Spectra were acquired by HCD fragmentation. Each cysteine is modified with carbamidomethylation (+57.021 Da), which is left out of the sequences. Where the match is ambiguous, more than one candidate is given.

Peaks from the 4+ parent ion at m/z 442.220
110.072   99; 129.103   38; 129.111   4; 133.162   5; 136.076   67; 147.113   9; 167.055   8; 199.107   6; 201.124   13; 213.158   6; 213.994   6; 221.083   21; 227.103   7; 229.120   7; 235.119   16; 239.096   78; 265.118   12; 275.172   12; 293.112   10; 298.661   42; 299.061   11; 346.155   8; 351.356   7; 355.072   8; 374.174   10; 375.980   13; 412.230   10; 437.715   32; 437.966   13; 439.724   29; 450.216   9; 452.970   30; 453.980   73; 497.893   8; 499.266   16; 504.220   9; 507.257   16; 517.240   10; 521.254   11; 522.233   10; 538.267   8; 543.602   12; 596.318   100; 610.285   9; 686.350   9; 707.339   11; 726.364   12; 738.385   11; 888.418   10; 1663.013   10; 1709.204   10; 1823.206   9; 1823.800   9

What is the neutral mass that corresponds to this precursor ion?
First m/z − 1.00728, then × 4: 1764.851 Da.

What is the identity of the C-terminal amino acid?
K = lysine.

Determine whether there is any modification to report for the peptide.
Nope.

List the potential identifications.
HPETGKDLYEPSHGAK
ID confidence: 0.99
Also possible: none found

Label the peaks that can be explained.
  110.072 H immonium
  129.103 y1-H2O
  136.076 Y immonium
  147.113 y1
  199.107 int. PE-CO
  201.124 y2-NH3
  227.103 int. PE
  229.120 int. DL
  235.119 b2
  265.118 int. YE-CO
  275.172 y3
  293.112 int. YE
  298.661 y6++
  346.155 b3-H2O
  374.174 b7-H2O++
  412.230 y4
  437.715 precursor-H2O++++
  437.966 precursor-NH3++++
  439.724 b8++
  497.893 b13+++
  499.266 y5
  504.220 b5-H2O
  521.254 b9++
  522.233 b5
  543.602 y15+++
  596.318 y6
  707.339 y7-H2O
  888.418 y8

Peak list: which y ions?
y1, y3, y4, y5, y6, y8 and y15.